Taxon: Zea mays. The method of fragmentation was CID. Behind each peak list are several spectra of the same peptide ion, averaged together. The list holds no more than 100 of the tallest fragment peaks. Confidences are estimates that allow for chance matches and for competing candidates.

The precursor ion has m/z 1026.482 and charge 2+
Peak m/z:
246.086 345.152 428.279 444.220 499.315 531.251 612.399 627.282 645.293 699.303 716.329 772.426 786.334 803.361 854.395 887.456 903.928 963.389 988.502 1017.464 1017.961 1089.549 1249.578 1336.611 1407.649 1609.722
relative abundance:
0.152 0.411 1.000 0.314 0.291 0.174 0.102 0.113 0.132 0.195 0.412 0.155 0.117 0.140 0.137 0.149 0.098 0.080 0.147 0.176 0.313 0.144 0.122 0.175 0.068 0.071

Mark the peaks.
m/z 428.279: y4
m/z 499.315: y5
m/z 612.399: y6
m/z 772.426: y7
m/z 887.456: y8
m/z 988.502: y9
m/z 1089.549: y10
m/z 1249.578: y11
m/z 1336.611: y12
m/z 1407.649: y13
m/z 854.395: y16^2
m/z 903.928: y17^2
m/z 246.086: b2
m/z 345.152: b3
m/z 444.220: b4
m/z 531.251: b5
m/z 645.293: b6
m/z 716.329: b7
m/z 803.361: b8
m/z 963.389: b9
m/z 627.282: b6-H2O
m/z 699.303: b7-NH3
m/z 786.334: b8-NH3
m/z 1017.464: precursor-H2O^2
m/z 1017.961: precursor-NH3^2

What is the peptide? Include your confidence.
MNVVSNASC(cam)TTN(deam)C(cam)LAPLAK (0.99)

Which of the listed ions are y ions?
y4, y5, y6, y7, y8, y9, y10, y11, y12, y13, y16 and y17.

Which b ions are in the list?
b2, b3, b4, b5, b6, b7, b8 and b9.